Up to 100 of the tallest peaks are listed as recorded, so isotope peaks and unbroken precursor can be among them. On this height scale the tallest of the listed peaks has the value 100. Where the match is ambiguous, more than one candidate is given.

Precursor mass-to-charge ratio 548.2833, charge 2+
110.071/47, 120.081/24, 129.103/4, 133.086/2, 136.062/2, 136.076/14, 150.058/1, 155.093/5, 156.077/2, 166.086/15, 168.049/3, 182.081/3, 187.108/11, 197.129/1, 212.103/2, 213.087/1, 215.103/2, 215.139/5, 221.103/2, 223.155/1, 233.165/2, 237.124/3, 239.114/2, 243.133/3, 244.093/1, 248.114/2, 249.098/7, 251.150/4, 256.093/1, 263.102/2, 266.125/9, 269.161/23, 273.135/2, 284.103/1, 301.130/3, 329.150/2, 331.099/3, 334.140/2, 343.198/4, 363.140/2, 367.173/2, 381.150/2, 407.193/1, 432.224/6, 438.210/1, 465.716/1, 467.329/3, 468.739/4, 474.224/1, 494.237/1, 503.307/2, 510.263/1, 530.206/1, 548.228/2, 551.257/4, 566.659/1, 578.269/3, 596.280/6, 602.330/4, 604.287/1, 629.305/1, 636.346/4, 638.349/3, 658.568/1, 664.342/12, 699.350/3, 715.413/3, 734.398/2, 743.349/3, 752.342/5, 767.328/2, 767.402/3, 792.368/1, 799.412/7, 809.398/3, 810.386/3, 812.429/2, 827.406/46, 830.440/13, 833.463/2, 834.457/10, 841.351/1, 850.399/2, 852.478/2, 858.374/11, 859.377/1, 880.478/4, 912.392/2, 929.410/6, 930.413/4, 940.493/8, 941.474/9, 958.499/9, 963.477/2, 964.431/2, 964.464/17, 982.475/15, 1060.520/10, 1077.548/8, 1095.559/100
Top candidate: HQDLGLYHL, confident, 99%
Modified residues: none; Formula: C50H74N14O14; Calculated monoisotopic mass: 1094.5509 Da; Mass error: +1.1 ppm; Explained intensity: 58%; Cleavages seen: 8 of 8; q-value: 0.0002; Species: Homo sapiens; Neutral mass: 1094.552 Da
Marked peaks: 110.071 is Imm-H | 136.076 is Imm-Y | 248.114 is b2-H2O | 249.098 is b2-NH3 | 251.150 is y2-H2O | 266.125 is b2 | 269.161 is y2 | 363.140 is b3-H2O | 381.150 is b3 | 432.224 is y3 | 474.224 is b8-NH3 2+ | 494.237 is b4 | 551.257 is b5 | 602.330 is y5 | 636.346 is a6 | 664.342 is b6 | 715.413 is y6 | 799.412 is a7 | 809.398 is b7-H2O | 810.386 is b7-NH3 | 812.429 is y7-H2O | 827.406 is b7 | 830.440 is y7 | 940.493 is y8-H2O | 941.474 is y8-NH3 | 958.499 is y8 | 964.464 is b8 | 1095.559 is p
Probable second peptide in the scan: THQASAFDAF [z=2] - 166.086 is y1 | 237.124 is y2 | 239.114 is b2 | 367.173 is b3 | 438.210 is b4 | 596.280 is b6 | 743.349 is b7 | 858.374 is b8 | 929.410 is b9

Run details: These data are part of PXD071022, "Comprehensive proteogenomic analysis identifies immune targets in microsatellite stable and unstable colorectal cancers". Sampled organism(s): Homo sapiens. Sample details: material: primary tumor tissue (colon); clinical group: colorectal adenocarcinoma; extract: HLA class I peptides (W6/32 immunoprecipitation). No protease was added before measurement. The peptides were measured on Orbitrap Ascend.